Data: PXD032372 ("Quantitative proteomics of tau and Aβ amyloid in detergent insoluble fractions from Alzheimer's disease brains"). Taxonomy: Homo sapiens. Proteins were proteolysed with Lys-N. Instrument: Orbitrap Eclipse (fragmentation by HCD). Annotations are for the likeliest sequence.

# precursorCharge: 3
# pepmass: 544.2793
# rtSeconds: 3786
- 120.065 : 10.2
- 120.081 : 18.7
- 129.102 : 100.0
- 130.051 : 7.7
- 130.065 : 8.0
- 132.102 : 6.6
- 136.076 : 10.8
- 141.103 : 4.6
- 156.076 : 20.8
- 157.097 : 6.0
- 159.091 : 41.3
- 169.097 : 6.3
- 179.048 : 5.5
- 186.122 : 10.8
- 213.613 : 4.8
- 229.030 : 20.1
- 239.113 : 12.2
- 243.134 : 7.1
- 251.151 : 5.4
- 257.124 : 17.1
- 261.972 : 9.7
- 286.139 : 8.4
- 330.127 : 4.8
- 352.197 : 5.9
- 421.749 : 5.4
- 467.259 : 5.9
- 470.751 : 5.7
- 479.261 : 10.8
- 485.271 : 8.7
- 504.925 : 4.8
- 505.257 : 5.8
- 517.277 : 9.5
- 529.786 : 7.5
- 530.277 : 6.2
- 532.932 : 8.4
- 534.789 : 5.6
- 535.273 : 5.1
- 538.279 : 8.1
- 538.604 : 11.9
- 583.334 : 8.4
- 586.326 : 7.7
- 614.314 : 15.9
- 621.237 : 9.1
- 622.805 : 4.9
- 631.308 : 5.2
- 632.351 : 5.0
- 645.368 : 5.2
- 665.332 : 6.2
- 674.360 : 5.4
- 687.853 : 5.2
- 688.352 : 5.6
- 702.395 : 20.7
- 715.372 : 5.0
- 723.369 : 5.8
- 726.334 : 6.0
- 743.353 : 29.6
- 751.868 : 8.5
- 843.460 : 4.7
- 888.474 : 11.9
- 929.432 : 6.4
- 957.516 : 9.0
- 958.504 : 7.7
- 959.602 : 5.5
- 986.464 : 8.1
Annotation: y1 +T at 120.065, y2 +H at 257.124, y4 +FL at 517.277, y5 +K at 645.368, y6 +G at 702.395, y7 +W at 888.474, y12^2+ at 723.369, y13^2+ +G at 751.868, b2 +KG at 186.122, b5 +VEA at 485.271, b6 +E at 614.314, b7 +E at 743.353, b8 +W at 929.432, b9 +G at 986.464, b11^2+ +KF at 631.308, b12^2+ +L at 687.853, y2-H2O at 239.113, y3-H2O at 352.197, b2-NH3 at 169.097, b5-H2O at 467.259, b7-NH3 at 726.334, b11-NH3^2+ at 622.805, parent-H2O^3+ at 538.279, parent-NH3^3+ at 538.604, GV-CO internal at 129.102, GV internal at 157.097, LH internal at 251.151, GVE internal at 286.139, EAE internal at 330.127, immonium F at 120.081, immonium W at 159.091, b12^2+ iso1 at 688.352
Interpretation: KGVEAEEWGKFLHT (prob. 99%)
Elemental formula: C75H111N19O22
Error: +0.6 ppm
Matched intensity: 64%
Cleavages seen: 11 of 13
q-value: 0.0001
Observed mass: 1629.816 Da